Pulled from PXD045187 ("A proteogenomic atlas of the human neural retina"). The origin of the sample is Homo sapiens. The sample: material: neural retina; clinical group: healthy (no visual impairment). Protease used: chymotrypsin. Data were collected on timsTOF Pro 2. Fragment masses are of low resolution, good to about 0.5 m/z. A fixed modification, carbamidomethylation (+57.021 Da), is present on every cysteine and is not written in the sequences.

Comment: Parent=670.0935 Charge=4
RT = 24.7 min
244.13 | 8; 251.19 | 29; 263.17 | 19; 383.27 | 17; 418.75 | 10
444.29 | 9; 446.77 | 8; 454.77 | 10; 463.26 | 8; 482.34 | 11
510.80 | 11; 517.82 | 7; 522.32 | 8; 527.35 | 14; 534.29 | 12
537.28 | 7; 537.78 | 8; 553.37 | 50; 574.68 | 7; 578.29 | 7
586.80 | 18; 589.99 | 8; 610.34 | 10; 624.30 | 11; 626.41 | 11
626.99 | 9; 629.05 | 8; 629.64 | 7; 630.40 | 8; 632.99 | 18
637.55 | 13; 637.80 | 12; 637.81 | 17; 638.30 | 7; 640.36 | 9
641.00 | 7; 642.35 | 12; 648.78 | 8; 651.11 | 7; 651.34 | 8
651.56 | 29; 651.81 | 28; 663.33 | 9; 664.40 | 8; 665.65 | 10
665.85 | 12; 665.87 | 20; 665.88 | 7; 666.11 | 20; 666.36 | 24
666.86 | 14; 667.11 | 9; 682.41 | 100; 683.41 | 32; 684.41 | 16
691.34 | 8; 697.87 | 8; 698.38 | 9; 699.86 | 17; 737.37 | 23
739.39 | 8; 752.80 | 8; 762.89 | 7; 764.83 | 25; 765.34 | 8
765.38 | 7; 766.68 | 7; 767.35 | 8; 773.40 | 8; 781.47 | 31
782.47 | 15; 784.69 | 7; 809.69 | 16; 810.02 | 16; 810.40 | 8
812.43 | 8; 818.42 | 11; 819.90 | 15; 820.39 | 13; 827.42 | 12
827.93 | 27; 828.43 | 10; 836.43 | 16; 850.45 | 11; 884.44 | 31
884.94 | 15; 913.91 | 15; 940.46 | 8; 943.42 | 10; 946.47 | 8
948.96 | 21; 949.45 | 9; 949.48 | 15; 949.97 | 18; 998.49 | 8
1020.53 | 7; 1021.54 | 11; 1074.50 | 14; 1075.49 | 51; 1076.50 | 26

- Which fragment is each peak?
  383.27,y3 +KVH
482.34,y4 +V
553.37,y5 +A
682.41,y6 +E
781.47,y7 +V
642.35,y12(2+)
699.86,y13(2+) +D
765.34,y14(2+) +M
244.13,b2 +KD
624.30,b5 +HEN
737.37,b6 +I
836.43,b7 +V
418.75,b7(2+)
1020.53,b9 +IA
640.36,b11(2+) +KM
697.87,b12(2+) +D
827.42,b15(2+) +STA
884.44,b16(2+) +N
948.96,b17(2+) +E
998.49,b18(2+) +V
510.80,b9(2+) or y14(3+)
818.42,b7-H2O or b15-H2O(2+)
683.41,y6 isotope
782.47,y7 isotope

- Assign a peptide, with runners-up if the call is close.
  - KDHENIVIAKMDSTANEVEAVKVH (very high, 99%)